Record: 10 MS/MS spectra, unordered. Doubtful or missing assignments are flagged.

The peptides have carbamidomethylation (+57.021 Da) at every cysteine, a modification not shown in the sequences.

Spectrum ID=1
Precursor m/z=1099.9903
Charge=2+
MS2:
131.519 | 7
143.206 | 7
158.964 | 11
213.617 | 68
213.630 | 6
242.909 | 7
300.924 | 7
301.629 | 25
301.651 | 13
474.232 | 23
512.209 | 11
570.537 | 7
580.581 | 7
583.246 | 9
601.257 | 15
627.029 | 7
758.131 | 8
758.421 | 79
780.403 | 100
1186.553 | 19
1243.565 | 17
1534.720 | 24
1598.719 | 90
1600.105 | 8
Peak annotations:
- 474.23: y4
- 1186.55: y11
- 1243.57: y12 +G
- 1598.72: y16
- 601.26: b8
- 1534.72: y16-CH4SO
- 512.21: b7-H2O
- 583.25: b8-H2O
First choice: GEAGASGAP[Oxidation]GGQGPP[Oxidation]GLQGM[Oxidation]P[Oxidation]GER
ID confidence: long shot, 30%
Alternatives: GEAGASGAP[Oxidation]GGQGP[Oxidation]P[Oxidation]GLQGMP[Oxidation]GER (long shot, 10%)
Same sequence; the site is what is uncertain.

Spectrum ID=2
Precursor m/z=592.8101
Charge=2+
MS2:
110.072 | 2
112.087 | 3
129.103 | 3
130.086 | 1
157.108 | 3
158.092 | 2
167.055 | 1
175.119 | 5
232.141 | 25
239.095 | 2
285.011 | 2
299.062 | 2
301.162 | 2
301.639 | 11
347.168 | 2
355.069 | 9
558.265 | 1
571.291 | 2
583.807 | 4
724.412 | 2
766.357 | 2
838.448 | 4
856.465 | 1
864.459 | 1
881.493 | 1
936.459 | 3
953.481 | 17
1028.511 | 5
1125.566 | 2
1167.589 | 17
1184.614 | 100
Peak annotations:
- 175.12: y1 +R
- 232.14: y2 +G
- 347.17: y3 +N[Deamidated]
- 1028.51: y10
- 724.41: b7
- 838.45: b8 +N
- 953.48: b9 +N[Deamidated]
- 157.11: y1-H2O
- 158.09: y1-NH3
- 936.46: b9-NH3
- 583.81: parent-H2O^2
- 1184.61: parent
- 112.09: Imm-R-NH3
First choice: RPVNSGINN[Deamidated]GR
ID confidence: near certain, 99%
Theoretical neutral mass: 1183.6058 Da | Explained intensity: 74% | Protein: Fibronectin type III domain-containing protein 1 (fndc1.L, A0A1L8G7K9) | Protein's organism: Xenopus laevis

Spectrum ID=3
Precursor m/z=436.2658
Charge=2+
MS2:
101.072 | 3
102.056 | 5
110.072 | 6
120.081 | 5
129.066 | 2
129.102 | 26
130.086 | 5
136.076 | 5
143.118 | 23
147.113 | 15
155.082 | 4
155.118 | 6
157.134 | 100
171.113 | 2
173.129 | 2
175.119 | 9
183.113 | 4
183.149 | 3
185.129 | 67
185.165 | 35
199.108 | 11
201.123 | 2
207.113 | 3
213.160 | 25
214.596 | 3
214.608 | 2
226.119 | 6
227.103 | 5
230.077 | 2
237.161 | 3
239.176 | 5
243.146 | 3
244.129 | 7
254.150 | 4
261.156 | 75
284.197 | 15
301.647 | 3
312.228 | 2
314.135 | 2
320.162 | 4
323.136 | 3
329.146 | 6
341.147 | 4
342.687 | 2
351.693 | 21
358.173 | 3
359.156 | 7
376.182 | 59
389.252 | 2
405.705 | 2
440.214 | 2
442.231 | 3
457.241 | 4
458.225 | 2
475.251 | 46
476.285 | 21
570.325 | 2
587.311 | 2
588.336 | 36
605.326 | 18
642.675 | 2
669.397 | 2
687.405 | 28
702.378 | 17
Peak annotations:
- 147.11: y1 +K
- 261.16: y2 +N
- 376.18: y3 +N[Deamidated]
- 475.25: y4 +V
- 588.34: y5 +I
- 687.41: y6 +V
- 185.13: b2 +AL
- 284.20: b3 +V
- 129.10: y1-H2O
- 130.09: y1-NH3
- 243.15: y2-H2O
- 244.13: y2-NH3
- 358.17: y3-H2O
- 359.16: y3-NH3
- 457.24: y4-H2O
- 458.23: y4-NH3
- 157.13: a2
- 185.17: int LV-CO
- 213.16: int LV
- 230.08: int N[Deamidated]N
- 312.23: int VIV
- 329.15: int VN[Deamidated]N
- 442.23: int IVN[Deamidated]N
First choice: ALVIVN[Deamidated]NK
ID confidence: near certain, 99%
Theoretical neutral mass: 870.5175 Da | Explained intensity: 71%

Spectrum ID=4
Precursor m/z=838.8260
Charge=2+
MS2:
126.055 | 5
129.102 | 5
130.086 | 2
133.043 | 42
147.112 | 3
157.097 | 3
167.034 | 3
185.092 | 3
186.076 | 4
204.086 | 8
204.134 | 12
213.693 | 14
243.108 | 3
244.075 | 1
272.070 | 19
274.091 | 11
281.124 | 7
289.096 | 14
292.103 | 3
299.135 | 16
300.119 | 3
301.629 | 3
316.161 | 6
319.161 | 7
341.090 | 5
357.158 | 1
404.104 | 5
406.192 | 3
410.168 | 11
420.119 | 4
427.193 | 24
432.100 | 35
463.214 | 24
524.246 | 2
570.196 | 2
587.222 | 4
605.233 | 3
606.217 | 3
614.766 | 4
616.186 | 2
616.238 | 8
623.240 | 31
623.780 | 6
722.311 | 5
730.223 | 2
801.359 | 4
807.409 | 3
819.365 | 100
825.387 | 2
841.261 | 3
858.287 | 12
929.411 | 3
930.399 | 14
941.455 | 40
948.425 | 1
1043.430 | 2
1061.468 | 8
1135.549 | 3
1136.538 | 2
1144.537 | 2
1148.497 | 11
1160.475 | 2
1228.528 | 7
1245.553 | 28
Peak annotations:
- 147.11: y1 +K
- 204.13: y2 +G
- 319.16: y3 +D
- 406.19: y4 +S
- 463.21: y5 +G
- 623.24: y6 +C
- 722.31: y7 +V
- 819.37: y8 +P
- 1061.47: y10 +NQ
- 1148.50: y11 +S
- 1245.55: y12 +P
- 272.07: b2 +CQ[Ammonia-loss]
- 432.10: b3 +C
- 616.19: b5 +PS
- 730.22: b6 +N
- 858.29: b7 +Q
- 129.10: y1-H2O
- 130.09: y1-NH3
- 605.23: y6-H2O
- 606.22: y6-NH3
- 801.36: y8-H2O
- 929.41: y9-H2O
- 930.40: y9-NH3
- 1228.53: y12-NH3
- 614.77: y12-NH3^2
- 841.26: b7-NH3
- 133.04: a1
- 244.08: a2
- 404.10: a3
- 157.10: int PS-CO
- 185.09: int PS
- 243.11: int NQ
- 281.12: int PSN-H2O
- 299.14: int PSN
- 357.16: int PVC
- 420.12: int CGSD
- 427.19: int PSNQ
- 524.25: int PSNQP
- 616.24: int PVCGSD
First choice: CQ[Ammonia-loss]CPSNQPVCGSDGK
ID confidence: likely, 70%

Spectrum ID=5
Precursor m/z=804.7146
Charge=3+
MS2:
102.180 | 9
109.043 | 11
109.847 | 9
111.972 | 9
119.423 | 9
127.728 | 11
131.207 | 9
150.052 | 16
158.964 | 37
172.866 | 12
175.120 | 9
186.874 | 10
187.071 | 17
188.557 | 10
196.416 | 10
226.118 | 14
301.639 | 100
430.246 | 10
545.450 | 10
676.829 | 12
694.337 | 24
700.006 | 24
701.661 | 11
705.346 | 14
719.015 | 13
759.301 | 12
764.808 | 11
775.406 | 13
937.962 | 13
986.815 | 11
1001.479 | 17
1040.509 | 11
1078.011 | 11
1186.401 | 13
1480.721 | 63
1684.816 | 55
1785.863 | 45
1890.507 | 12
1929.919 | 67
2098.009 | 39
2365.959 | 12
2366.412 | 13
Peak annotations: none made
First choice: not identified

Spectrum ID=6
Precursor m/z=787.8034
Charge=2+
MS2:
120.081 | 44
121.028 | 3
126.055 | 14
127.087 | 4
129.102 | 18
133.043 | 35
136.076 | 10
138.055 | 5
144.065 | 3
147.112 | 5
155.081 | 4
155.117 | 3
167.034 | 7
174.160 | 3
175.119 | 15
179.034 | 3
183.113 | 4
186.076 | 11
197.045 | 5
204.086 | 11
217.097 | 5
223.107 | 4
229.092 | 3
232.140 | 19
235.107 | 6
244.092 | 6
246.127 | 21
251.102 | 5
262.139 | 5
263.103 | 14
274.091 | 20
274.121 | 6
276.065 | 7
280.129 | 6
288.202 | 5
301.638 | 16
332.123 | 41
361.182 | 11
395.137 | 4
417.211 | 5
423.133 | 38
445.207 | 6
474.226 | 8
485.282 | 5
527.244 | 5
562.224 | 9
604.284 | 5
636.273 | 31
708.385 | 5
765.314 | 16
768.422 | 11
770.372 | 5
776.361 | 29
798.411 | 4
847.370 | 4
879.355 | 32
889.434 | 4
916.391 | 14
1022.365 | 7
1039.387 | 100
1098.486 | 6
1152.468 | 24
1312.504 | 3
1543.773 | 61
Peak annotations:
- 175.12: y1 +R
- 232.14: y2 +G
- 361.18: y3 +E
- 636.27: y5 +GW[Dioxidation]
- 765.31: y6 +E
- 879.36: y7 +N
- 1039.39: y8 +C
- 1152.47: y9 +I
- 1312.50: y10 +C
- 263.10: b2 +FD
- 423.13: b3 +C
- 562.22: y4-NH3
- 1022.37: y8-NH3
- 235.11: a2
- 395.14: a3
- 244.09: int NE
- 246.13: int CI-CO
- 274.12: int CI
- 276.07: int DC
- 120.08: Imm-F
- 133.04: Imm-C(cam)
First choice: FDCICNEGW[Dioxidation]EGR
ID confidence: very likely, 90%
Theoretical neutral mass: 1573.5926 Da | Explained intensity: 53%

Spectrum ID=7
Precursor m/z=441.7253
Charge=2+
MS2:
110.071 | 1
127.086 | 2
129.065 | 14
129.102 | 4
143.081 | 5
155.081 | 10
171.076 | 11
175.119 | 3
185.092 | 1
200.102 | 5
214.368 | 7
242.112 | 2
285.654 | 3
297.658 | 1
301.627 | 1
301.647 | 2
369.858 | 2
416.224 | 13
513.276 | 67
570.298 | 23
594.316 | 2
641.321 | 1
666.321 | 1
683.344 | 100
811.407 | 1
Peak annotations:
- 175.12: y1 +R
- 416.22: y4 +P[Oxidation]GA
- 513.28: y5 +P
- 570.30: y6 +G
- 285.65: y6^2
- 683.34: y7 +P[Oxidation]
- 811.41: y9 +GA
- 129.07: b2 +AG
- 200.10: b3 +A
- 666.32: y7-NH3
- 127.09: int GP-CO
- 143.08: int P[Oxidation]G-CO
- 155.08: int GP
- 171.08: int P[Oxidation]G
- 185.09: int AP[Oxidation]
- 242.11: int GAP[Oxidation]
First choice: AGAP[Oxidation]GPP[Oxidation]GAR
ID confidence: likely, 75%

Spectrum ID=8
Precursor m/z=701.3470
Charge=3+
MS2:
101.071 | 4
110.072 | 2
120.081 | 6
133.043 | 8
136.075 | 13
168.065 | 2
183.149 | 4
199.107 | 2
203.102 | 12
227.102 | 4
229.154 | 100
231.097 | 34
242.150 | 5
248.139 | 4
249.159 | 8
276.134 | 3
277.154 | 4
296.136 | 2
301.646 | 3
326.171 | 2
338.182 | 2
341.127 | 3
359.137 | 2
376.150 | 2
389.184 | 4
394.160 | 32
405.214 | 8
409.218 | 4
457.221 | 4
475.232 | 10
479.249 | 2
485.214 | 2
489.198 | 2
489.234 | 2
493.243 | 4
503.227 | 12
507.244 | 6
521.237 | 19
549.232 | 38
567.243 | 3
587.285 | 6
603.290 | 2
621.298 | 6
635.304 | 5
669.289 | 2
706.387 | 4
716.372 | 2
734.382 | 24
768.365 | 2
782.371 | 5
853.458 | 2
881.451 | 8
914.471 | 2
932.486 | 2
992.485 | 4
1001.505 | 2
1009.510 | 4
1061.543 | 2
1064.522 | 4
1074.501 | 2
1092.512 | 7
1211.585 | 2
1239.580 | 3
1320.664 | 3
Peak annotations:
- 229.15: y2 +PL
- 389.18: y3 +C
- 587.29: y5 +PT
- 1320.66: y12
- 231.10: b2 +TE
- 394.16: b3 +Y
- 507.24: b4 +I
- 635.30: b5 +Q
- 782.37: b6 +F
- 992.49: y17-NH3^2
- 376.15: b3-H2O
- 489.23: b4-H2O
- 203.10: a2
- 479.25: a4
- 199.11: int PT
- 227.10: int PE
- 242.15: int IQ
- 248.14: int QF-CO
- 249.16: int YI-CO
- 276.13: int QF
- 277.15: int YI
- 296.14: int ASH
- 326.17: int PEV
- 338.18: int SHL
- 341.13: int PTC-H2O
- 359.14: int PTC
- 405.21: int YIQ
- 409.22: int ASHL
- 621.30: int PEVASH
- 101.07: Imm-Q
- 110.07: Imm-H
- 120.08: Imm-F
- 133.04: Imm-C(cam)
- 136.08: Imm-Y
First choice: TEYIQFPEVASHLPTCPL
ID confidence: very likely, 90%
Theoretical neutral mass: 2101.0190 Da | Explained intensity: 64% | Specificity: one end was not made by the enzyme

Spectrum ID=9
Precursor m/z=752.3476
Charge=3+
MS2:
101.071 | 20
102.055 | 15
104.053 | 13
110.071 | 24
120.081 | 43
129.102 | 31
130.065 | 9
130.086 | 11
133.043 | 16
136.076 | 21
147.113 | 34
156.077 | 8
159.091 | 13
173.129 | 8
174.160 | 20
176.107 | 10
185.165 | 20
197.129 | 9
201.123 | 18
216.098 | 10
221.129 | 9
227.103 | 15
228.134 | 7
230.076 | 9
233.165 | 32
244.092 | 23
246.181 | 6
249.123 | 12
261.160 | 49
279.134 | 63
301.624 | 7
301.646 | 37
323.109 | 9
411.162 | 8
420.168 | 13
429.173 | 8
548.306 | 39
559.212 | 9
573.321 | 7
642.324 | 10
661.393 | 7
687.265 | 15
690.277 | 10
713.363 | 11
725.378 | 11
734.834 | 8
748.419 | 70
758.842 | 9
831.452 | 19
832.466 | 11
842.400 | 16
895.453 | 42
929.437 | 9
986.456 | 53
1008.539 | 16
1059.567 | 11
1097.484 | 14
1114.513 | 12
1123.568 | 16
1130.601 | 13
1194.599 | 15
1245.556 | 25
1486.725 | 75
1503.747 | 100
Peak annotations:
- 147.11: y1 +K
- 246.18: y2 +V
- 548.31: y5 +SNT
- 661.39: y6 +L
- 748.42: y7 +S
- 895.45: y8 +M[Oxidation]
- 1008.54: y9 +L
- 1123.57: y10 +D
- 1194.60: y11 +A
- 244.09: b2 +NE
- 559.21: b5 +SNN
- 687.27: b6 +Q
- 129.10: y1-H2O
- 130.09: y1-NH3
- 831.45: y8-CH4SO
- 1059.57: y10-CH4SO
- 1130.60: y11-CH4SO
- 216.10: a2
- 101.07: Imm-Q
- 102.06: Imm-E
- 104.05: Imm-M
- 133.04: Imm-C(cam)
First choice: NESNNQCTLADLM[Oxidation]SLSNTVK
ID confidence: near certain, 99%
Theoretical neutral mass: 2254.0206 Da | Explained intensity: 34% | Protein: Resistin-like beta (retn.1.S, A0A310UEM8) | Protein's organism: Xenopus laevis | Specificity: one end was not made by the enzyme

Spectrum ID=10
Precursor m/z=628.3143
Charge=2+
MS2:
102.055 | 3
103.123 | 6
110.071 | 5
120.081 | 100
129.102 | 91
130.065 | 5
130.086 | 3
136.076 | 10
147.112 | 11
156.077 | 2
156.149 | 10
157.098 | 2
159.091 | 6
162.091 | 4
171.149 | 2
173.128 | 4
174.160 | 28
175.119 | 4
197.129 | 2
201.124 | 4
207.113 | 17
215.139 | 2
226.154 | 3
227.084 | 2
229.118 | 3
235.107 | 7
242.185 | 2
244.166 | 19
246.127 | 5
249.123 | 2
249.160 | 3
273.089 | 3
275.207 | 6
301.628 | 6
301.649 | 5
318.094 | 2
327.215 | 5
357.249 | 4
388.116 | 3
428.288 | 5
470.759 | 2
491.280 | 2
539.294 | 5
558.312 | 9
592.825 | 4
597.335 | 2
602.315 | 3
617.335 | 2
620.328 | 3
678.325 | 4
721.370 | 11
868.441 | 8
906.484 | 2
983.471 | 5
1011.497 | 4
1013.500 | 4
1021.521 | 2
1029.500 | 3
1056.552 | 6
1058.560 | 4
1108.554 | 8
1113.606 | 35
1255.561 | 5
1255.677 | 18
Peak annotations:
- 147.11: y1 +K
- 244.17: y2 +P
- 357.25: y3 +L
- 428.29: y4 +A
- 906.48: y8
- 1021.52: y9 +D
- 1108.55: y10 +S
- 235.11: b2 +FS
- 129.10: y1-H2O
- 130.09: y1-NH3
- 226.15: y2-H2O
- 207.11: a2
- 318.09: int SDD
- 120.08: Imm-F
- 136.08: Imm-Y
First choice: FSDDSYIALPK
ID confidence: very likely, 95%
Theoretical neutral mass: 1254.6132 Da | Explained intensity: 51% | Specificity: one end was not made by the enzyme

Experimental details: Taxonomy: Xenopus laevis. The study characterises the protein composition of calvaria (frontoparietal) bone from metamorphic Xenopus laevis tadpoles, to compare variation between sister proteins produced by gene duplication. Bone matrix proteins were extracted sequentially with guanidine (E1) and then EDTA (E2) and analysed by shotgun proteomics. Proteins were subjected to digestion with trypsin. The measurements were made on Q Exactive HF-X. Multiply charged fragments may be listed at their singly charged m/z, since the data were charge-deconvoluted.